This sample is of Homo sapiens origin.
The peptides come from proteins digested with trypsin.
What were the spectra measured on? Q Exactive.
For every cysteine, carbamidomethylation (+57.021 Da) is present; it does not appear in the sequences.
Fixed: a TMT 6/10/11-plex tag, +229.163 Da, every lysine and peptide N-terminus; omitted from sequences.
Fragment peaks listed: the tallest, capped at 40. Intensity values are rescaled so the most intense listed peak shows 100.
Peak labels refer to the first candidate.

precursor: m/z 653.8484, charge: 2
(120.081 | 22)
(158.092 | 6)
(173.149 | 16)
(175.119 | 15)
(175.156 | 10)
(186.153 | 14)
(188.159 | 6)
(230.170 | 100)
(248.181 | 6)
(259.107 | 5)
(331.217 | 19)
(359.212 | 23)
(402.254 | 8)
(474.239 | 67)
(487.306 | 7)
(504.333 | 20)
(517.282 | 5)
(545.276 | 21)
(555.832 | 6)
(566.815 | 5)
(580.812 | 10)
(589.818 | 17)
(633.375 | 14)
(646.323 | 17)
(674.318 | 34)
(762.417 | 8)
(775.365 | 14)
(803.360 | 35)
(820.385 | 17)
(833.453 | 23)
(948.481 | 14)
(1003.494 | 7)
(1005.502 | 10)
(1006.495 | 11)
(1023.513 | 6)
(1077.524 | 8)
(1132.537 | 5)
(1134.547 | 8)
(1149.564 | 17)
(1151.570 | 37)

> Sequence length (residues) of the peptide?
Residues: 7.

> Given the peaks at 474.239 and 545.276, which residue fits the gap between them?
The spacing of 71.037 matches alanine (A), whose residue mass is 71.037.

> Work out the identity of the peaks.
230.170 = intact tag, 331.217 = a1+, 359.212 = b1+, 474.239 = b2+, 487.306 = y2-NH3+, 504.333 = y2+, 517.282 = a3+, 545.276 = b3+, 580.812 = b6++, 633.375 = y3+, 646.323 = a4+, 674.318 = b4+, 762.417 = y4+, 775.365 = a5+, 803.360 = b5+, 833.453 = y5+, 948.481 = y6+

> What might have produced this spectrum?
EDAEEKQ - 99%

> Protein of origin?
Ran-specific GTPase-activating protein (RANBP1, P43487), residues 195 to 201.

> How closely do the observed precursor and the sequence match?
Compared with the calculated m/z (653.8482), the error amounts to +0.3 ppm.

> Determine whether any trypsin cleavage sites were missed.
Cleavage did not occur after K6; the total is 1.

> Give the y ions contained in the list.
y2, y3, y4, y5 and y6.